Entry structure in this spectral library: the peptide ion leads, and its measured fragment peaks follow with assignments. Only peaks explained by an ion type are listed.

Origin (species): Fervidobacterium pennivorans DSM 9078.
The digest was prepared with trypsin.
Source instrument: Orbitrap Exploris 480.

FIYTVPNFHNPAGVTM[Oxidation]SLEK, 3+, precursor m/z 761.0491
1299.638, 7 [y12]
1162.575, 12 [y11]
1098.582, 7 [y11-CH4SO]
1048.531, 35 [y10]
1010.991, 8 [y18^2]
984.535, 20 [y10-CH4SO]
978.993, 6 [y18-CH4SO^2]
934.450, 6 [y9-NH3]
880.443, 10 [y8]
879.439, 6 [y16^2+i]
878.937, 5 [y16^2]
829.402, 40 [y15^2]
820.893, 5 [y15-NH3^2]
797.403, 21 [y15-CH4SO^2]
724.352, 9 [y6]
650.317, 4 [y12^2]
610.272, 21 [internal PNFHN]
507.260, 9 [b4-H2O]
496.229, 9 [internal PNFH]
359.171, 8 [internal PNF]
276.154, 6 [y2]
265.118, 9 [internal YT]
261.159, 35 [b2]
258.145, 4 [y2-H2O]
252.108, 5 [internal HN]
247.108, 14 [internal YT-H2O]
237.124, 5 [internal YT-CO]
233.164, 100 [a2]
212.103, 10 [internal PN]
147.113, 6 [y1]
136.075, 23 [immonium Y]
129.102, 5 [y1-H2O]
120.081, 67 [immonium F]
Confidence: confident

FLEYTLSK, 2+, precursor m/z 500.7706
740.375, 10 [y6]
611.339, 4 [y5]
234.145, 4 [y2]
233.165, 14 [a2]
147.113, 4 [y1]
136.076, 6 [immonium Y]
129.102, 100 [y1-H2O]
120.081, 47 [immonium F]
Confidence: confident

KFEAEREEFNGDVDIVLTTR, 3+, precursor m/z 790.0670
1088.596, 97 [y10]
1038.500, 33 [b18-NH3^2]
916.547, 59 [y8]
833.867, 25 [b14^2]
817.481, 100 [y7]
727.322, 49 [b12^2+i]
726.823, 30 [b12^2]
702.453, 76 [y6]
589.368, 82 [y5]
490.300, 58 [y4]
377.216, 30 [y3]
276.170, 27 [b2]
175.119, 32 [y1]
120.081, 38 [immonium F]
Confidence: confident